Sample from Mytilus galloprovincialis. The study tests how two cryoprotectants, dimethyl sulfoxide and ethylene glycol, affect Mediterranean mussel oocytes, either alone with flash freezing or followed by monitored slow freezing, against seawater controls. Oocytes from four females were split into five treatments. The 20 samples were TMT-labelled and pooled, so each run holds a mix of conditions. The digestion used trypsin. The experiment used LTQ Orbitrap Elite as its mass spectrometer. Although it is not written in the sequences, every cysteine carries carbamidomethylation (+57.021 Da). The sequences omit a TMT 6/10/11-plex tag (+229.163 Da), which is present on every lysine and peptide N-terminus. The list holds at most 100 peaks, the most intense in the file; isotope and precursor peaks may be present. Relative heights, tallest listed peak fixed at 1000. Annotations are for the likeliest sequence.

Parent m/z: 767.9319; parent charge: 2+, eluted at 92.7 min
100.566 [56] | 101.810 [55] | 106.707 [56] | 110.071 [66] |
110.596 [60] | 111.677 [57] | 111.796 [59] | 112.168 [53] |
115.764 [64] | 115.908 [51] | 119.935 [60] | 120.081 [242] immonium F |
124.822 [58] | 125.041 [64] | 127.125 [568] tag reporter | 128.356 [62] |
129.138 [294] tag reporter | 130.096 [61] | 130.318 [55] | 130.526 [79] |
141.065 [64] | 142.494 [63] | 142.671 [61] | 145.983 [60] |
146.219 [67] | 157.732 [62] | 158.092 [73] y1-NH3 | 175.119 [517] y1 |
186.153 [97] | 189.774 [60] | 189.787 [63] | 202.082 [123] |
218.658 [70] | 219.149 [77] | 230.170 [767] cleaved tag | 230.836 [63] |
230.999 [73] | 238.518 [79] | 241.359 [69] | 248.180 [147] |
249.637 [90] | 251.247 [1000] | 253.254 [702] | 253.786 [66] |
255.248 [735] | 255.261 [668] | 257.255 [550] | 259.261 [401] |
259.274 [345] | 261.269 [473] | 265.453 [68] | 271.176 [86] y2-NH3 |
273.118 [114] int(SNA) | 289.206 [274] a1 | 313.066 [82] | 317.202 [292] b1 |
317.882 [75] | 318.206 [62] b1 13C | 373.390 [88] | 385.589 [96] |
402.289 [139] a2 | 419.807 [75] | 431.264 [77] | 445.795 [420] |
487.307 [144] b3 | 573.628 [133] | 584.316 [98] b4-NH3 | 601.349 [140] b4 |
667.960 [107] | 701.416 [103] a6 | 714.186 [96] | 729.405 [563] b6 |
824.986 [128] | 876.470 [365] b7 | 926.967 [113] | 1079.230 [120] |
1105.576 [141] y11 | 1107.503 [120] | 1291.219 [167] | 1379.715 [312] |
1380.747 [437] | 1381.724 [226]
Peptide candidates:
- SLGNAGFVSNAIR	firm
Elemental formula: C64[13C]4H112N19[15N]O20 | Calculated mass: 1533.8466 Da | Mass error: +1.7 ppm | Explained intensity: 33% | Bonds covered: 7 of 12 | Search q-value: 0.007 | Neutral mass: 1533.849 Da